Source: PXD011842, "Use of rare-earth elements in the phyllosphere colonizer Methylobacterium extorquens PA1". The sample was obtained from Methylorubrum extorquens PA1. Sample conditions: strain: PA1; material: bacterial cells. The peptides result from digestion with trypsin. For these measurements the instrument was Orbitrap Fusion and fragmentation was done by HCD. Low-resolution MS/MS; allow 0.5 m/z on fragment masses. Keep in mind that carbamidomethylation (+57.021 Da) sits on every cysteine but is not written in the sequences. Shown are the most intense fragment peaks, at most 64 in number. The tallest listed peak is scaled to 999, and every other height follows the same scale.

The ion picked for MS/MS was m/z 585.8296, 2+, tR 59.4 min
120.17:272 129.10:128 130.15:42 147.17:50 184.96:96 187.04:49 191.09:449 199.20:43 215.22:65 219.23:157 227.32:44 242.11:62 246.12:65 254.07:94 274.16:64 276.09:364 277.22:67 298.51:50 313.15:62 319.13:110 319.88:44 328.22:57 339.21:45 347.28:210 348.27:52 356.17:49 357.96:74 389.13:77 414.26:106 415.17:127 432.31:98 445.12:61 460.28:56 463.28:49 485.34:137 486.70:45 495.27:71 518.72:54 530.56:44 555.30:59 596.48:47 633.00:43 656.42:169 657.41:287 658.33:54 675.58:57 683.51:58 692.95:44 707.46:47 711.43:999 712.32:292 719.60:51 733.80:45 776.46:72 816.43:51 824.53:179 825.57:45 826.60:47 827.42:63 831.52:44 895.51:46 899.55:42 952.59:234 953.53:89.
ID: AFGALPEAGPLK - 0.99
Intensity explained: 58% | Cleavages seen: 7 of 11 | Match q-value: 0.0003 | Measured neutral mass: 1169.645 Da | Order taken from the database: A1-F2, P6-E7, G9-L11
Interpreted peaks:
120.17:272[immonium F] 129.10:128[y1-18] 130.15:42[n/a] 147.17:50[y1] 184.96:96[n/a] 187.04:49[n/a] 191.09:449[a2] 199.20:43[n/a] 215.22:65[n/a] 219.23:157[b2] 227.32:44[n/a] 242.11:62[n/a] 246.12:65[n/a] 254.07:94[n/a] 274.16:64[n/a] 276.09:364[b3] 277.22:67[n/a] 298.51:50[n/a] 313.15:62[n/a] 319.13:110[a4] 319.88:44[n/a] 328.22:57[n/a] 339.21:45[y3-18] 347.28:210[b4] 348.27:52[n/a] 356.17:49[n/a] 357.96:74[n/a] 389.13:77[n/a] 414.26:106[y4] 415.17:127[n/a] 432.31:98[a5] 445.12:61[n/a] 460.28:56[b5] 463.28:49[n/a] 485.34:137[y5] 486.70:45[n/a] 495.27:71[n/a] 518.72:54[n/a] 530.56:44[n/a] 555.30:59[n/a] 596.48:47[n/a] 633.00:43[n/a] 656.42:169[n/a] 657.41:287[n/a] 658.33:54[n/a] 675.58:57[n/a] 683.51:58[n/a] 692.95:44[n/a] 707.46:47[n/a] 711.43:999[y7] 712.32:292[y7 13C] 719.60:51[n/a] 733.80:45[n/a] 776.46:72[n/a] 816.43:51[n/a] 824.53:179[y8] 825.57:45[y8 13C] 826.60:47[n/a] 827.42:63[n/a] 831.52:44[n/a] 895.51:46[y9] 899.55:42[n/a] 952.59:234[y10] 953.53:89[y10 13C].